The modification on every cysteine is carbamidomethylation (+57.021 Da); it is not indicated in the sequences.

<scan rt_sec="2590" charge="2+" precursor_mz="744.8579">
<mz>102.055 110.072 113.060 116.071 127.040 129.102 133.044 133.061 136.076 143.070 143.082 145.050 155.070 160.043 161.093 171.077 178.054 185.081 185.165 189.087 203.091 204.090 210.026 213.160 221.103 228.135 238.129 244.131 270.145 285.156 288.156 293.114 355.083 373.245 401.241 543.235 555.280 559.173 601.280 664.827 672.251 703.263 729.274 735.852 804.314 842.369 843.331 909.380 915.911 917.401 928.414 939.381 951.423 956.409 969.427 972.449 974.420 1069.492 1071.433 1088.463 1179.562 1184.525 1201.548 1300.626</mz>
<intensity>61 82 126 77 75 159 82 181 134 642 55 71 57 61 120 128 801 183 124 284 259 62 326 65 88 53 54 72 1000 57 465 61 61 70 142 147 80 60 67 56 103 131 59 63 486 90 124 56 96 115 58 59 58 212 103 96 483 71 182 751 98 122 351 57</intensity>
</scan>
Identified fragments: H immonium (110.072); C(cam) immonium (133.044); y1 (133.061); a2 (161.093); b2-18 (171.077); int VI-28 (185.165); b2 (189.087); int VI (213.160); y2-18 (228.135); b3-18 (270.145); int ING (285.156); b3 (288.156); a4 (373.245); b4 (401.241); y4 (543.235); b6-17 (555.280); int TCHC (559.173); y10^2 (601.280); y5 (703.263); precursor-18^2 (735.852); y6 (804.314); y7 (917.401); y8-18 (956.409); y8 (974.420); y9-17 (1071.433); y9 (1088.463); y10-17 (1184.525); y10 (1201.548); y11 (1300.626)
Rank 1: STVINGITCHCIN
Confidence in the match: probable
Formula: C60H101N19O21S2 | Calculated mass: 1487.6861 Da | Error: +10.2 ppm | Share of listed intensity explained: 57% | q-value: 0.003 | Protein's organism: Homo sapiens | Precursor neutral mass: 1487.701 Da | Order not shown by the fragments: S1-T2, H10-I12

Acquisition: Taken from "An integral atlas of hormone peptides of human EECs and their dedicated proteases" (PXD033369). Organism: Homo sapiens. The sample: genotype: wild type. These are peptides measured without any protease digest. Note that the instrument was Orbitrap Exploris 480.